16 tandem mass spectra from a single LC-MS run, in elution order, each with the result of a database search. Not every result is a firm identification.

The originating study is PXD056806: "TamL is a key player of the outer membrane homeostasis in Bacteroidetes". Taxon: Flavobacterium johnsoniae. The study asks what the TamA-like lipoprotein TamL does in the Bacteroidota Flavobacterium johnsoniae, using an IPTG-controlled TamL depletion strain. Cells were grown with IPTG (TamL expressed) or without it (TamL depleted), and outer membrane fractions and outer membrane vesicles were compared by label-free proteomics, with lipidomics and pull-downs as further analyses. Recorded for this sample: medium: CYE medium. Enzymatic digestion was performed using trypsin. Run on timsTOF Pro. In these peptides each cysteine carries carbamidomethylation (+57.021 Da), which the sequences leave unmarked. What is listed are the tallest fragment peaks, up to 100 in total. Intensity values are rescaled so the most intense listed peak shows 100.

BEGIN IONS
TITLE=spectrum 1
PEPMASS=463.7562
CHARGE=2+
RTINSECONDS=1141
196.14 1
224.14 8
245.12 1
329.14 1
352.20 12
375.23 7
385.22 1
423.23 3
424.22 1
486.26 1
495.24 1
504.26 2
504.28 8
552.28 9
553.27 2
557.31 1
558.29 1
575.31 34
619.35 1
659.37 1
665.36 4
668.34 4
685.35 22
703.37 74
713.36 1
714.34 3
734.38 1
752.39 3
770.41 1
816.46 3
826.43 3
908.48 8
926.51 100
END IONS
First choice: no confident match

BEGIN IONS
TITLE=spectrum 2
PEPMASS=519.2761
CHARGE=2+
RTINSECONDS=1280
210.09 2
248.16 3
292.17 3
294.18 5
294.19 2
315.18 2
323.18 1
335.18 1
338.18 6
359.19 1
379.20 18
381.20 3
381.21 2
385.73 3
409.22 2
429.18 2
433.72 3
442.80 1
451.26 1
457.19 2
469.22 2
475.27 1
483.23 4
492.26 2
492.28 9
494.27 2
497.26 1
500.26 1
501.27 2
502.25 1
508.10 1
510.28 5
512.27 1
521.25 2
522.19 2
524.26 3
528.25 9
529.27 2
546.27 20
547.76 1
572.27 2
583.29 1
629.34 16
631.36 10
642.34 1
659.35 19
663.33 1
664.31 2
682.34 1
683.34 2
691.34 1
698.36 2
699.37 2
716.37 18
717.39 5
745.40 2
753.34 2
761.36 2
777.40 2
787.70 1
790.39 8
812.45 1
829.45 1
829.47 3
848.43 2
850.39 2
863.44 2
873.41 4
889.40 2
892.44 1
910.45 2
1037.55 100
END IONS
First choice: (-18.01)-EPISHIMTK (confidence 75%)
Fragment ions: 248.16 (y2) | 379.20 (y3) | 492.28 (y4) | 629.34 (y5) | 315.18 (y5^2+) | 716.37 (y6) | 829.47 (y7) | 546.27 (b5) | 659.35 (b6) | 790.39 (b7) | 698.36 (y6-18) | 528.25 (b5-18) | 294.18 (a3) | 631.36 (a6) | 510.28 (p-18^2+) | 1037.55 (p) | 338.18 (internal ISH)

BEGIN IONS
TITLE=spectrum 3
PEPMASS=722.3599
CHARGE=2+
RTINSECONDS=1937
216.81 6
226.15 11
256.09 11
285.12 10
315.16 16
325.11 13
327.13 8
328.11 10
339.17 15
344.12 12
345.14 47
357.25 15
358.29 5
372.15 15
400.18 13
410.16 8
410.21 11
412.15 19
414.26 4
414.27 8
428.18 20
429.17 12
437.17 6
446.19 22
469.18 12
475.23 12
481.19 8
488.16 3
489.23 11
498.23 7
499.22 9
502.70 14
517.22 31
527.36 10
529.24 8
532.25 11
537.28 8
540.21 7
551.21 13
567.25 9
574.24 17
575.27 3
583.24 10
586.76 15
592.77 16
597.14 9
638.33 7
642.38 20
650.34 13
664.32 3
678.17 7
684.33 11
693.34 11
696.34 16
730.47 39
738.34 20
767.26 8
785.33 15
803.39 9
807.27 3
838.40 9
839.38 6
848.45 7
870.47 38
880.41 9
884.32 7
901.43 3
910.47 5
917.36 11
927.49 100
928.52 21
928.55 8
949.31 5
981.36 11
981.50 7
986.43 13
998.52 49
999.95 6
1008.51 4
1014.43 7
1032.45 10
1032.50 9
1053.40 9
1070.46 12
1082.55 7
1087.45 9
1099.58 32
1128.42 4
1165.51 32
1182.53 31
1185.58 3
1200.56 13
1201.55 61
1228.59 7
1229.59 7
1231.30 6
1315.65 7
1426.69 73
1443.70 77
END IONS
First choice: TNETAGNNDLGIPK (confidence 99%)
Modified residues: none
Formula: C59H98N18O24
Protein: SusC-like TonB-dependent receptor (Fjoh_0403, A5FMY7)
Fragment ions: 357.25 (y3) | 414.27 (y4) | 527.36 (y5) | 642.38 (y6) | 870.47 (y8) | 927.49 (y9) | 998.52 (y10) | 1099.58 (y11) | 1228.59 (y12) | 345.14 (b3) | 446.19 (b4) | 517.22 (b5) | 574.24 (b6) | 917.36 (b9) | 1087.45 (b11) | 1200.56 (b12) | 910.47 (y9-17) | 981.50 (y10-17) | 1082.55 (y11-17) | 327.13 (b3-18) | 328.11 (b3-17) | 428.18 (b4-18) | 429.17 (b4-17) | 499.22 (b5-18) | 1070.46 (b11-17) | 1182.53 (b12-18) | 489.23 (a5) | 344.12 (internal NND) | 400.18 (internal NDLG) | 1229.59 (y12 isotope)

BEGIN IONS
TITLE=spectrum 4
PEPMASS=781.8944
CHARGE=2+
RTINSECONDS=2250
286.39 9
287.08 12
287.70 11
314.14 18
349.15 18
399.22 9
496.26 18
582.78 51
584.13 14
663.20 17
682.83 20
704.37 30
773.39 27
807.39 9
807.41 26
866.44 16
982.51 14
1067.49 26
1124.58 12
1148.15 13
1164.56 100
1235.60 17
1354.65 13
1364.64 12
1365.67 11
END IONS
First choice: VVEAPSNYSQAELR (confidence 90%)
Modified residues: none
Formula: C67H107N19O24
Protein: Cobalt-zinc-cadmium resistance protein CzcA (SAMN05444388_11475, A0A1M5UNZ8)
Fragment ions: 866.44 (y7) | 1067.49 (y9) | 1164.56 (y10) | 582.78 (y10^2+) | 1235.60 (y11) | 1364.64 (y12) | 682.83 (y12^2+) | 399.22 (b4) | 773.39 (p-17^2+)

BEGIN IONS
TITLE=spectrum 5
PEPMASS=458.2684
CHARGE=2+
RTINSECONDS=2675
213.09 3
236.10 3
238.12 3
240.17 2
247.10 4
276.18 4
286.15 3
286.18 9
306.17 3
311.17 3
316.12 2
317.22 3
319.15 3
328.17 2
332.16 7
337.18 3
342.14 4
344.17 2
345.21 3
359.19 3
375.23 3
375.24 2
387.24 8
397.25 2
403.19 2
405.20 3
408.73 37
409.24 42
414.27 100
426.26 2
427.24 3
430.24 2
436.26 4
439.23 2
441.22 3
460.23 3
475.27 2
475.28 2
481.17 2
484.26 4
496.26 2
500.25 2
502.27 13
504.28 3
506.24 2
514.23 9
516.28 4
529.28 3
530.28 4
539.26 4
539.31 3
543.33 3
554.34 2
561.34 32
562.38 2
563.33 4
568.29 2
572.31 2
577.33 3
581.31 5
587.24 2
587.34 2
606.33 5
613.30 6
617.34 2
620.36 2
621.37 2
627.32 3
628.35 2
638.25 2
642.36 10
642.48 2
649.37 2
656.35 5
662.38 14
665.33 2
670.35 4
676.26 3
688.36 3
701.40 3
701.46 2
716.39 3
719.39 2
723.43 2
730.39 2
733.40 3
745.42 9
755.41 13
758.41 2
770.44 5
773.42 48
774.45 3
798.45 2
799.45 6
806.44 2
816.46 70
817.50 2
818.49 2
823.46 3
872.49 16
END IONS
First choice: VAT(-18.01)TFPGIK (confidence 85%)
Modified residues: dehydration on T3
Formula: C44H70N10O11
Protein: TonB-dependent Receptor Plug Domain (SAMN05444388_101504, A0A1M5GPF1)
Fragment ions: 317.22 (y3) | 414.27 (y4) | 561.34 (y5) | 662.38 (y6) | 745.42 (y7) | 816.46 (y8) | 408.73 (y8^2+) | 502.27 (b5) | 397.25 (y4-17) | 798.45 (y8-18) | 484.26 (b5-18) | 581.31 (b6-18) | 332.16 (internal T(-18.01)TF) | 403.19 (internal AT(-18.01)TF)

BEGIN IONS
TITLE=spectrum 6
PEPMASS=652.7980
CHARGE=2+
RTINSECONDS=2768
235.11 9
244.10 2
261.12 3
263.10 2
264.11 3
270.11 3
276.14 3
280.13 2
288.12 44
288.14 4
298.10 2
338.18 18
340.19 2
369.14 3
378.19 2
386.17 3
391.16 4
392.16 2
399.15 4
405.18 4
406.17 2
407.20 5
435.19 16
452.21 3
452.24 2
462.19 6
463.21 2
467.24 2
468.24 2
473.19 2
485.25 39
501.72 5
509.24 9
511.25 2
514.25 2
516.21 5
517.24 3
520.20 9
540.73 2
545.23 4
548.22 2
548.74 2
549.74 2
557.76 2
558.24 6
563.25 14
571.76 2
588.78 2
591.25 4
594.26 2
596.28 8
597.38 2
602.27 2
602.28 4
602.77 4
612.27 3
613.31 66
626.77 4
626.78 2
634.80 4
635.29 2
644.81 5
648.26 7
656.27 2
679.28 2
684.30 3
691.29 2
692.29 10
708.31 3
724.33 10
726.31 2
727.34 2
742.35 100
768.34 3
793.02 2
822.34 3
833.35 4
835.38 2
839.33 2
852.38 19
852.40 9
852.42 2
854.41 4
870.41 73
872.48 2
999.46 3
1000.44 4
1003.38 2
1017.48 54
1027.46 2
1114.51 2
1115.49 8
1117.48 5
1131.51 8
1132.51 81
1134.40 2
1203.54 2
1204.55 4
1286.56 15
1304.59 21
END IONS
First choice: TADFQEQFYR (confidence 99%)
Modified residues: none
Formula: C59H81N15O19
Protein: Kdo domain containing protein (SAMN05444388_105263, A0A1M5P7I4)
Fragment ions: 338.18 (y2) | 485.25 (y3) | 613.31 (y4) | 742.35 (y5) | 870.41 (y6) | 1017.48 (y7) | 509.24 (y7^2+) | 1132.51 (y8) | 1203.54 (y9) | 602.28 (y9^2+) | 288.12 (b3) | 435.19 (b4) | 563.25 (b5) | 692.29 (b6) | 467.24 (y3-18) | 596.28 (y4-17) | 852.40 (y6-18) | 999.46 (y7-18) | 1000.44 (y7-17) | 1114.51 (y8-18) | 1115.49 (y8-17) | 558.24 (y8-17^2+) | 270.11 (b3-18) | 545.23 (b5-18) | 1304.59 (p) | 235.11 (internal DF-28) | 263.10 (internal DF) | 276.14 (internal FQ) | 386.17 (internal QEQ) | 391.16 (internal DFQ) | 405.18 (internal FQE) | 520.20 (internal DFQE)

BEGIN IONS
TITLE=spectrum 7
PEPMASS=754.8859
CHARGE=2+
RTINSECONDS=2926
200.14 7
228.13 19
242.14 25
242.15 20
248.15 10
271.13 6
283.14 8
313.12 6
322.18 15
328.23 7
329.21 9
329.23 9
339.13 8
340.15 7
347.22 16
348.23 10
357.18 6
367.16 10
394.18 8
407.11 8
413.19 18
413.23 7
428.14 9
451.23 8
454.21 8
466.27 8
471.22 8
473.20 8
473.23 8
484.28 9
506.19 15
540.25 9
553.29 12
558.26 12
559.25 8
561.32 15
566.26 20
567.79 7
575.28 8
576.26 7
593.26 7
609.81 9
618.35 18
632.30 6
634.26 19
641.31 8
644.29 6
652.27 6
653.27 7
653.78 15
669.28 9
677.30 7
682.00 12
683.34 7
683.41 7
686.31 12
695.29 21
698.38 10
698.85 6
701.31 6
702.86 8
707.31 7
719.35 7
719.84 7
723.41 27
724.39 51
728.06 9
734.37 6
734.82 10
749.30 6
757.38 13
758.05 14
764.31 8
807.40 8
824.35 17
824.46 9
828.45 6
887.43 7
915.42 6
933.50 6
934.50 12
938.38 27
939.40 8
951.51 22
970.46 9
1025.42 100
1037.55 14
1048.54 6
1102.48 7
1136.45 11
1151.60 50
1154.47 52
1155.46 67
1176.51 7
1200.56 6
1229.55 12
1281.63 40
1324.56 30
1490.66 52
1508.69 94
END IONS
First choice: NLENSQVYN(+0.98)VVTK (confidence 90%)
Modified residues: deamidation on N9
Formula: C65H105N17O24
Protein: Iron complex outermembrane recepter protein (SAMN05444388_11291, A0A1M5TY00)
Fragment ions: 561.32 (y5) | 724.39 (y6) | 951.51 (y8) | 1281.63 (y11) | 641.31 (y11^2+) | 228.13 (b2) | 357.18 (b3) | 471.22 (b4) | 558.26 (b5) | 686.31 (b6) | 329.21 (y3-18) | 933.50 (y8-18) | 934.50 (y8-17) | 567.79 (y10-18^2+) | 632.30 (y11-18^2+) | 340.15 (b3-17) | 540.25 (b5-18) | 669.28 (b6-17) | 200.14 (a2)

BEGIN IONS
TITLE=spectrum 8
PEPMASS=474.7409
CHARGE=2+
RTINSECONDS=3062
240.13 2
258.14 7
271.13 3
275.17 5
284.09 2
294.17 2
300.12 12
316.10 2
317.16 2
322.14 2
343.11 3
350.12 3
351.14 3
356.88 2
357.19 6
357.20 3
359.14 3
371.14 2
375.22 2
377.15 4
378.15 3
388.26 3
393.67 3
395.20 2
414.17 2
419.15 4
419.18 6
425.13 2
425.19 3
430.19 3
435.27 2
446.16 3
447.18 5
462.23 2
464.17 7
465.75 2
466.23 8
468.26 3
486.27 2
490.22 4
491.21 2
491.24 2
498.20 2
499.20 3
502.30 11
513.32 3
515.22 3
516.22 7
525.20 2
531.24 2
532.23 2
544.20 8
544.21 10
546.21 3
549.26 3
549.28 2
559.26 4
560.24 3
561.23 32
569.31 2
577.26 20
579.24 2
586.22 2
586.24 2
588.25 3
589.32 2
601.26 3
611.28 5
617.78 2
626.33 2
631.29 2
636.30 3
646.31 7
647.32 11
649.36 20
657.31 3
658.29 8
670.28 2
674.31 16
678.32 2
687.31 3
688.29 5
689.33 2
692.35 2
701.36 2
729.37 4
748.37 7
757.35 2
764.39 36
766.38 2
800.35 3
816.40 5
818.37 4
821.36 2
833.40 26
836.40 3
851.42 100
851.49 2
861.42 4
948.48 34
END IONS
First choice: PSDFNLQK (confidence 99%)
Modified residues: none
Formula: C42H65N11O14
Protein: TonB-linked outer membrane protein, SusC/RagA family (SAMN05444388_101374, A0A1M5GE35)
Fragment ions: 275.17 (y2) | 388.26 (y3) | 502.30 (y4) | 649.36 (y5) | 764.39 (y6) | 851.42 (y7) | 300.12 (b3) | 447.18 (b4) | 561.23 (b5) | 674.31 (b6) | 258.14 (y2-17) | 544.21 (b5-17) | 646.31 (a6) | 466.23 (p-17^2+) | 948.48 (p) | 464.17 (internal SDFN)

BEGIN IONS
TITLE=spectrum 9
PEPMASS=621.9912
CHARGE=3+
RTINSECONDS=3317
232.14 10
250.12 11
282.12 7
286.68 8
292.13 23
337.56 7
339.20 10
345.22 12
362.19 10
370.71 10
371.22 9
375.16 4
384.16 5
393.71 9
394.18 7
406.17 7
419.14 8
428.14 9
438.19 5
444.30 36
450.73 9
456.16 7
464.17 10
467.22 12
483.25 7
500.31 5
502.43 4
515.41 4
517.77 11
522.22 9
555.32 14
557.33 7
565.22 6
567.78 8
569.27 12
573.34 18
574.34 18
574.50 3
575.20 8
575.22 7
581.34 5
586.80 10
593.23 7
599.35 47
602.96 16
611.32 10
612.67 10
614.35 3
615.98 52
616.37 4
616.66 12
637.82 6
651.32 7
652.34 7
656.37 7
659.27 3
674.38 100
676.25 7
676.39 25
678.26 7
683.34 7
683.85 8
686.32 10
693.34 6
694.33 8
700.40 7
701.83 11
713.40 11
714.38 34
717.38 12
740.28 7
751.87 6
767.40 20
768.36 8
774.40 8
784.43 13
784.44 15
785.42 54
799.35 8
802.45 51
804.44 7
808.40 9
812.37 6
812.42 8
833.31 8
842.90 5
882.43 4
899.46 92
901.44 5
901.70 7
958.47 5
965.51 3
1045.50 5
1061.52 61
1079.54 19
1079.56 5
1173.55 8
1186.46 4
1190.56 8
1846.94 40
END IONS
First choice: RLDITN(+0.98)ANYQTEVLGR (confidence 90%)
Modified residues: deamidation on N6
Formula: C79H130N24O28
Protein: TonB-linked outer membrane protein, SusC/RagA family (SAMN05444388_101374, A0A1M5GE35)
Fragment ions: 232.14 (y2) | 345.22 (y3) | 444.30 (y4) | 573.34 (y5) | 674.38 (y6) | 802.45 (y7) | 965.51 (y8) | 483.25 (y8^2+) | 1079.54 (y9) | 599.35 (b5) | 714.38 (b6) | 785.42 (b7) | 899.46 (b8) | 1190.56 (b10) | 555.32 (y5-18) | 656.37 (y6-18) | 784.43 (y7-18) | 1061.52 (y9-18) | 581.34 (b5-18) | 767.40 (b7-18) | 882.43 (b8-17) | 1045.50 (b9-17) | 1173.55 (b10-17) | 586.80 (b10-18^2+) | 701.83 (b12-18^2+) | 751.87 (b13-17^2+) | 808.40 (b14-17^2+) | 615.98 (p-18^3+) | 292.13 (internal YQ) | 406.17 (internal NYQ) | 522.22 (internal YQTE)

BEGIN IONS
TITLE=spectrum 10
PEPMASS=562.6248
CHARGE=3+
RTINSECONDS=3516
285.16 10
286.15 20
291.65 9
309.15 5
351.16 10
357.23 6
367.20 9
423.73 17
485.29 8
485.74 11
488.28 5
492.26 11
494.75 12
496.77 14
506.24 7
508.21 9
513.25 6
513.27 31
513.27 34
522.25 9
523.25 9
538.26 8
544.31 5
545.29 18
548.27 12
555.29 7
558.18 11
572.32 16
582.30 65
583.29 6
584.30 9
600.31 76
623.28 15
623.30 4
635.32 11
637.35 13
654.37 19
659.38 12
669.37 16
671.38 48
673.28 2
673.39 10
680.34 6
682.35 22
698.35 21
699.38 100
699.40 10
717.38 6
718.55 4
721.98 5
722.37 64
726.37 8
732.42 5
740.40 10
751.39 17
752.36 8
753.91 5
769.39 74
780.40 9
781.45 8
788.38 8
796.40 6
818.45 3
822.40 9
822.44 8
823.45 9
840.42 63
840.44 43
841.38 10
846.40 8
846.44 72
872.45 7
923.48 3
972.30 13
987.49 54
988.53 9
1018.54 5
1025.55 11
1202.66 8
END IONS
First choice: REVQSVFAATT(-18.01)FGYK (confidence 60%) / REVQSVFAAT(-18.01)TFGYK (confidence 25%)
Too few site-determining ions to place the modification firmly.
Protein: TonB-linked outer membrane protein, SusC/RagA family (SAMN05444388_10228, A0A1M5IBV6)
Fragment ions, taking the likeliest candidate: 367.20 (y3) | 698.35 (y6) | 769.39 (y7) | 840.42 (y8) | 987.49 (y9) | 286.15 (b2) | 513.27 (b4) | 600.31 (b5) | 699.38 (b6) | 846.44 (b7) | 423.73 (b7^2+) | 988.53 (b9) | 545.29 (b10^2+) | 680.34 (y6-18) | 751.39 (y7-18) | 752.36 (y7-17) | 822.40 (y8-18) | 485.74 (y9-17^2+) | 582.30 (b5-18) | 583.29 (b5-17) | 291.65 (b5-18^2+) | 682.35 (b6-17) | 357.23 (a3) | 572.32 (a5) | 671.38 (a6) | 818.45 (a7)

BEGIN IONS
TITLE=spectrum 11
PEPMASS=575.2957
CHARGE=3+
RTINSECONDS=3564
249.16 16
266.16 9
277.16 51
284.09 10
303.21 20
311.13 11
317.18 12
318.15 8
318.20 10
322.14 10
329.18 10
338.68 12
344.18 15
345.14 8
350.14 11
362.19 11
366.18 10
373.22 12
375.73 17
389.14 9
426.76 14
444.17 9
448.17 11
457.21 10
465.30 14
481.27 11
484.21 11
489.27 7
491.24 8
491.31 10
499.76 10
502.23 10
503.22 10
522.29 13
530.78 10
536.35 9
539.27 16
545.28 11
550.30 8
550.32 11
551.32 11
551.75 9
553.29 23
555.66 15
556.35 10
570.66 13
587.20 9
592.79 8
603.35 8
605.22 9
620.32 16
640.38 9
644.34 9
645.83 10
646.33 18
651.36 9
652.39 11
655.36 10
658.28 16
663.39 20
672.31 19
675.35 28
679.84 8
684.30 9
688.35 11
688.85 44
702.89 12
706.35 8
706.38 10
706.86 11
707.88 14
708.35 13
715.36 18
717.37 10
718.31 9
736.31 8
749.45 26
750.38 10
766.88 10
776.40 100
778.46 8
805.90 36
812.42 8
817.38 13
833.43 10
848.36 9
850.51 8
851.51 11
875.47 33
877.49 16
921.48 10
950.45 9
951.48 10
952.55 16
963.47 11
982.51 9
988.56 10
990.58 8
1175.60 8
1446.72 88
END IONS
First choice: IYASGEN(+0.98)LVTWADKR (confidence 90%)
Modified residues: deamidation on N7
Formula: C77H118N20O25
Fragment ions: 303.21 (y2) | 489.27 (y4) | 675.35 (y5) | 776.40 (y6) | 875.47 (y7) | 988.56 (y8) | 688.85 (y12^2+) | 805.90 (y14^2+) | 277.16 (b2) | 736.31 (b7) | 329.18 (y5-18^2+) | 679.84 (y12-18^2+) | 715.36 (y13-18^2+) | 718.31 (b7-18) | 766.88 (b14-17^2+) | 249.16 (a2) | 322.14 (internal YAS) | 345.14 (internal ASGE)

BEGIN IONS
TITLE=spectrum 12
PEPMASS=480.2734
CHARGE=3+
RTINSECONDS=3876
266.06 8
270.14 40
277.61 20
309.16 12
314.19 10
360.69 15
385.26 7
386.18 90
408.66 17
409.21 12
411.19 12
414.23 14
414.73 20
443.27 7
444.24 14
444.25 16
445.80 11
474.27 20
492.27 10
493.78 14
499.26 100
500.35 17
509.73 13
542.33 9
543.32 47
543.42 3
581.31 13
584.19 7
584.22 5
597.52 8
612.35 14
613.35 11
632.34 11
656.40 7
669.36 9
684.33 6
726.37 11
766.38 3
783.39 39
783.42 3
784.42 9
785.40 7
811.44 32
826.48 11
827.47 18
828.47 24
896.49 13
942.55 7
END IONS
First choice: RNDLIGNLVN(-17.03)TVK (confidence 70%)
Fragment ions: 444.24 (y4) | 543.32 (y5) | 656.40 (y6) | 827.47 (y8) | 414.23 (y8^2+) | 386.18 (b3) | 499.26 (b4) | 612.35 (b5) | 669.36 (b6) | 783.42 (b7) | 896.49 (b8) | 766.38 (b7-17) | 474.27 (p-18^3+)

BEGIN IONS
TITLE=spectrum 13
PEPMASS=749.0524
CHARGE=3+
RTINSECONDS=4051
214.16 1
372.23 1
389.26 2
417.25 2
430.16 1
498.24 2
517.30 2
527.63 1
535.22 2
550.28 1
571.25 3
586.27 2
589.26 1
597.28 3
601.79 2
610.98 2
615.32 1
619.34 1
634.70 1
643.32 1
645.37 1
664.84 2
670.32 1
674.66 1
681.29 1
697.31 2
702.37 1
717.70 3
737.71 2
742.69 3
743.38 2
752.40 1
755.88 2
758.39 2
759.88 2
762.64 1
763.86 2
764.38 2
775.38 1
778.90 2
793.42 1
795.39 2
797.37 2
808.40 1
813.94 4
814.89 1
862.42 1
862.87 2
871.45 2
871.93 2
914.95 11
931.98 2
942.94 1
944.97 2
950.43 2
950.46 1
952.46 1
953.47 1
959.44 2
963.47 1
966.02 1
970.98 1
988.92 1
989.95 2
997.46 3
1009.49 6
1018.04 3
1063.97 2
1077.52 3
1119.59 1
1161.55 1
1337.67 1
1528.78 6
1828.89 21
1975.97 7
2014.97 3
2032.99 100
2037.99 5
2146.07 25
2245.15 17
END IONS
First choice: VIGFSDVTVLHNHLNTMGYK (confidence 99%)
Modified residues: none
Formula: C101H157N27O29S
Fragment ions: 498.24 (y4) | 963.47 (y8) | 1077.52 (y9) | 764.38 (y13^2+) | 813.94 (y14^2+) | 871.45 (y15^2+) | 1828.89 (y16) | 914.95 (y16^2+) | 1975.97 (y17) | 2032.99 (y18) | 2146.07 (y19) | 417.25 (b4) | 808.40 (y7-18) | 755.88 (y13-17^2+) | 862.42 (y15-18^2+) | 2014.97 (y18-18) | 758.39 (b14-17^2+) | 389.26 (a4) | 743.38 (p-17^3+) | 2245.15 (p)

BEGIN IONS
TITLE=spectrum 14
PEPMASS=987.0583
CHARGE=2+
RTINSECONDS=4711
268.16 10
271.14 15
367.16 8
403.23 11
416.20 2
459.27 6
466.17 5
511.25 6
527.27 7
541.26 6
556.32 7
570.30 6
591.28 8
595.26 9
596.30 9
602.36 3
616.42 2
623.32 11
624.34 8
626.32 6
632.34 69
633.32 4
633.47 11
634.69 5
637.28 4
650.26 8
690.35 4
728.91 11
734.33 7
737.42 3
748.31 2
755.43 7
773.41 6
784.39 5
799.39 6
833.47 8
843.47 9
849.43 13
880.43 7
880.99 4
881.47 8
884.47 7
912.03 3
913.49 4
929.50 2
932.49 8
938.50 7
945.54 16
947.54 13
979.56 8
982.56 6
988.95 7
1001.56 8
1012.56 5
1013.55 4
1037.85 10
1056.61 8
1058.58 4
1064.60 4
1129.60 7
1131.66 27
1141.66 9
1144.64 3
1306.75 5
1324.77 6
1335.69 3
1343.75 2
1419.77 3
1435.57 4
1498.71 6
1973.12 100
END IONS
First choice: VILN(+0.98)NSLSSVITVPMASVK (confidence 40%) / VILNN(+0.98)SLSSVITVPMASVK (confidence 35%)
Too few site-determining ions to place the modification firmly.
Fragment ions, taking the likeliest candidate: 632.34 (y6) | 945.54 (y9) | 1131.66 (y11) | 880.99 (y17^2+) | 755.43 (b7) | 929.50 (b9) | 1141.66 (b11) | 624.34 (b6-18) | 737.42 (b7-18) | 1973.12 (p)

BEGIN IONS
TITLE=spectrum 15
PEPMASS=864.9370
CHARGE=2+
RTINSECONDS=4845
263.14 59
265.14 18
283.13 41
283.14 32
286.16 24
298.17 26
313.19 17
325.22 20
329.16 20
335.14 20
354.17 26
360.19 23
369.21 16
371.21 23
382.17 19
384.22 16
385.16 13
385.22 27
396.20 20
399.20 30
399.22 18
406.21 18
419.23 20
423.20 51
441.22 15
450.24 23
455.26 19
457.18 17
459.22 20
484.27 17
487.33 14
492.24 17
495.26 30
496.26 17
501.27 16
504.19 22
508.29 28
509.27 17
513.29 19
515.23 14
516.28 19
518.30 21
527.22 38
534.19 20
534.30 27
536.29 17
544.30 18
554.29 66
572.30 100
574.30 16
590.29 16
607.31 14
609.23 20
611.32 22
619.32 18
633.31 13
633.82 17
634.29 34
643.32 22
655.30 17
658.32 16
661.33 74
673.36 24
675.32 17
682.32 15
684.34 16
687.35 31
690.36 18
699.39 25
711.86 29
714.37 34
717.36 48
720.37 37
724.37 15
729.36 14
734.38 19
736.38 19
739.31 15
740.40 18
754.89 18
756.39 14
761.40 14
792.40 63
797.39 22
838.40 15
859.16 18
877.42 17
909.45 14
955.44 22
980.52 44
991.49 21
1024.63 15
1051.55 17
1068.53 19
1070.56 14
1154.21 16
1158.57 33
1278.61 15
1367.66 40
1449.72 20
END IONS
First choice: GATASALYGYLAGNGVLM (confidence 99%)
Modified residues: none
Formula: C77H121N19O24S
Protein: SusC-like TonB-dependent receptor (Fjoh_0403, A5FMY7)
Fragment ions: 263.14 (y2) | 419.23 (y4) | 590.29 (y6) | 661.33 (y7) | 459.22 (b6) | 572.30 (b7) | 792.40 (b9) | 955.44 (b10) | 1068.53 (b11) | 1367.66 (b15) | 283.14 (b4-18) | 441.22 (b6-18) | 554.29 (b7-18) | 717.36 (b8-18) | 1449.72 (b16-17) | 384.22 (internal NGVL)

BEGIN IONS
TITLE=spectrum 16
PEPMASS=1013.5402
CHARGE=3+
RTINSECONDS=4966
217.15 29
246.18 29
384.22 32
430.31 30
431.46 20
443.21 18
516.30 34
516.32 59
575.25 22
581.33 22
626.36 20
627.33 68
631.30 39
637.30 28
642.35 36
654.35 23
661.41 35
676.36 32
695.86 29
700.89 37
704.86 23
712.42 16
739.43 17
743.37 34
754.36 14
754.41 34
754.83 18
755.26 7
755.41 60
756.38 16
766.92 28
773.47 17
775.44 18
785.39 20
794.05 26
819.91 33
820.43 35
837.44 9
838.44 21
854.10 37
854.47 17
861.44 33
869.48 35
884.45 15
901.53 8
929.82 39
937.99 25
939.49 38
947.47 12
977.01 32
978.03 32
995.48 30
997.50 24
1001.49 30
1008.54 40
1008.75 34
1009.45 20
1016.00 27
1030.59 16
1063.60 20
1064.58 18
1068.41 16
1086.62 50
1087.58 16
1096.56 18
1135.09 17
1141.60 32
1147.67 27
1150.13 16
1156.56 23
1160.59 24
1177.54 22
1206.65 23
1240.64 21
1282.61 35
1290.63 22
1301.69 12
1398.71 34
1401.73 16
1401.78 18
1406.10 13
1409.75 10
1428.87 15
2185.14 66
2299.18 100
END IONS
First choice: VALQ(+0.98)DVINPLTNEVMVQSGQQITEAIVK (confidence 40%) / VALQDVIN(+0.98)PLTNEVMVQSGQQITEAIVK (confidence 40%)
Too few site-determining ions to place the modification firmly.
Protein: DNA-directed RNA polymerase subunit beta' (rpoC, A5FIJ4)
Fragment ions, taking the likeliest candidate: 246.18 (y2) | 430.31 (y4) | 773.47 (y7) | 901.53 (y8) | 1086.62 (y10) | 1301.69 (y12) | 700.89 (y13^2+) | 2185.14 (y20) | 2299.18 (y21) | 1206.65 (y22^2+) | 627.33 (b6) | 854.47 (b8) | 1064.58 (b10) | 642.35 (y12-18^2+) | 1141.60 (y21-17^2+) | 837.44 (b8-17)